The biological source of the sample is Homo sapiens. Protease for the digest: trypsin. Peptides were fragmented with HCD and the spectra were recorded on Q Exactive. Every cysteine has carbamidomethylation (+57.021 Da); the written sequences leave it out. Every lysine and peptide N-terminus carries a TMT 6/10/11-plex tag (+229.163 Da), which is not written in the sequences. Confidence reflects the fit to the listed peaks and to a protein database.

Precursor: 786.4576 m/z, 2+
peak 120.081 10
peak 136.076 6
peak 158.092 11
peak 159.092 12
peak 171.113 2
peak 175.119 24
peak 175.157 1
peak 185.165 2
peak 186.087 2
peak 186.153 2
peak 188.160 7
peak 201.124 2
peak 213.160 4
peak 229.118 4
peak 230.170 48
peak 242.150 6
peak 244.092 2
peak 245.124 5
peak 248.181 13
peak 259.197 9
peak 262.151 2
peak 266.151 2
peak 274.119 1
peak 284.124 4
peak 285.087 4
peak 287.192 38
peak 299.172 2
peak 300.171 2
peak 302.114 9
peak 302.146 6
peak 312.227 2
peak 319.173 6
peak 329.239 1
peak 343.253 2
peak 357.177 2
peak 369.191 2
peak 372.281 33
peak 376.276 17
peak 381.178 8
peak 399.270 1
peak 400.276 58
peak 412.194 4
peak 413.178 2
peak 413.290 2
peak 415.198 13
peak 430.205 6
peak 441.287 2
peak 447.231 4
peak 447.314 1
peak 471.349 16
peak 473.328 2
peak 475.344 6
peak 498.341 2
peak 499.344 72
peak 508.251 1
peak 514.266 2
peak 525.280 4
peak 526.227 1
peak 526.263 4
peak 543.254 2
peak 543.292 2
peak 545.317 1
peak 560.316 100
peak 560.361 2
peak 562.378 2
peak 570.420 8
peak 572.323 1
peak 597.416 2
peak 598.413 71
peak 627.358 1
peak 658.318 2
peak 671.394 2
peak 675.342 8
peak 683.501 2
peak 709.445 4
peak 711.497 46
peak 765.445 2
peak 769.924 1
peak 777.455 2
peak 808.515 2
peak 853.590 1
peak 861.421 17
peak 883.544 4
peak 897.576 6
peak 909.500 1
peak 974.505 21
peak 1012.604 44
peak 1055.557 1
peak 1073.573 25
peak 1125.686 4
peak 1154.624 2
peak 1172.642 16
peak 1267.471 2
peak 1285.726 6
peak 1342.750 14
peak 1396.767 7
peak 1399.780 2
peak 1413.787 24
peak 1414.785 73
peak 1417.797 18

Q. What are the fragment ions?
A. 560.316 [y5] | 499.344 [b3] | 598.413 [b4] | 400.276 [b2] | 230.170 [cleaved tag] | 711.497 [b5] | 1012.604 [b7] | 287.192 [b1] | 372.281 [a2] | 1073.573 [y9] | 175.119 [y1] | 974.505 [y8] | 861.421 [y7] | 1172.642 [y10] | 471.349 [a3] | 415.198 [int(IWD)] | 159.092 [imm. W] | 158.092 [y1-17] | 302.114 [int(WD)] | 259.197 [a1] | 675.342 [y6] | 570.420 [a4] | 302.146 [y3-17] | 319.173 [y3] | 1285.726 [y11] | 897.576 [b6] | 242.150 [int(LQ)] | 430.205 [y4-17] | 245.124 [y2-17] | 447.231 [y4] | 1125.686 [b8] | 213.160 [int(LV)] | 229.118 [int(DL)] | 777.455 [precursor-18^2] | 1154.624 [y10-18] | 658.318 [y6-17] | 683.501 [a5] | 543.292 [y5-17] | 186.087 [int(QG)] | 299.172 [int(LQG)] | 300.171 [int(IW)] | 357.177 [int(DLQ)] | 312.227 [int(LVV)] | 201.124 [int(DL-28)] | 185.165 [int(LV-28)] | 543.254 [int(WDLQ)] | 262.151 [y2] | 514.266 [int(VIWD)] | 1055.557 [y9-18] | 274.119 [int(WD-28)]

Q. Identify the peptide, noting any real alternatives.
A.
1. GLVVIWDLQGSR - 0.99

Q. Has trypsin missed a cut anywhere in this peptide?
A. No.

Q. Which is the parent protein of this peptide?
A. LLGL scribble cell polarity complex component 2 (LLGL2, Q6P1M3), residues 211 to 222.

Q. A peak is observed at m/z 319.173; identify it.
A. The identity of the m/z 319.173 peak is y3: the last 3 residues (GSR), charge 1+.

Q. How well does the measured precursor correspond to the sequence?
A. Taking 786.4590 as the calculated m/z, the error equals -1.8 ppm.